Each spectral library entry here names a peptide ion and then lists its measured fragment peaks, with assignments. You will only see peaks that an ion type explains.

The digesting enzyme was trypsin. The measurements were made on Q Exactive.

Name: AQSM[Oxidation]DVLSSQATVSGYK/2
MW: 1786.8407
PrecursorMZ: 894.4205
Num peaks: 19
136.073 33 immonium Y
147.112 21 y1+
183.073 22 b2-NH3+
200.101 100 b2+
269.119 30 b3-H2O+
287.130 39 b3+
310.173 18 y2+
328.183 23 DVL internal
332.087 18 SM[Oxidation]D-H2O internal
350.100 49 SM[Oxidation]D internal
362.137 44 M[Oxidation]DV internal
367.195 46 y3+
454.226 84 y4+
654.334 47 y6+
725.373 29 y7+
853.430 24 y8+
1027.495 93 y10+
1122.568 18 y11-H2O+
1140.578 47 y11+
Certainty: 99%